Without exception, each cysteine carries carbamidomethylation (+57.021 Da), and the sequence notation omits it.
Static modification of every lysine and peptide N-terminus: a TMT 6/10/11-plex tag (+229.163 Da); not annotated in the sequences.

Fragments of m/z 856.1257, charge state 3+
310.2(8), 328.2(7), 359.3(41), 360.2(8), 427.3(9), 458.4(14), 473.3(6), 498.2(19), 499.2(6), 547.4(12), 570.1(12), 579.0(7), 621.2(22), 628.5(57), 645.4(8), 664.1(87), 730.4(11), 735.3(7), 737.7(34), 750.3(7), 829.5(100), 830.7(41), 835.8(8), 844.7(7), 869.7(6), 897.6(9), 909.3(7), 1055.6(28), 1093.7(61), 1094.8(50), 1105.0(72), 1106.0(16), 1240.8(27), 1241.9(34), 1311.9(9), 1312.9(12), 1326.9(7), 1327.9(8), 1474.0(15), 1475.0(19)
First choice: AAMGVAVPTEVAFPVFEYVPSR
Assignment confidence: 99%
Molecular formula: C117[13C]4H185N26[15N]O32S
Theoretical neutral mass: 2565.3504 Da
Mass error: +1.9 ppm
Intensity explained: 75%
Cleavages seen: 10 of 21
Taxon: Paratrimastix pyriformis
Measured neutral mass: 2565.355 Da
Order taken from the database: A1-A6, P8-E10, P14-V15, E17-Y18, P20-R22
Peak annotations: y3 (359.3); y4 (458.4); y6 (750.3); y7 (897.6); y9 (1093.7); y9²⁺ (547.4); y10 (1240.8); y11 (1311.9); y15²⁺ (869.7); b6 (730.4); b7 (829.5); b10²⁺ (579.0); b11²⁺ (628.5); b12 (1326.9); b12²⁺ (664.1); b13 (1474.0); b13²⁺ (737.7); b15²⁺ (835.8); b16²⁺ (909.3); b19²⁺ (1105.0); y3 iso1 (360.2); b7 iso1 (830.7); y9 iso1 (1094.8)

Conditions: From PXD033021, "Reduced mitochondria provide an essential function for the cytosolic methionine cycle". organism=Paratrimastix pyriformis. Conditions of this sample: material: cells; tmt channels: differential centrifugation subcellular fractions (LOPIT). Digestion protease: trypsin. Tandem mass spectra were obtained on Orbitrap Fusion by means of CID fragmentation. Fragments were measured at unit resolution, so match them within 0.5 m/z.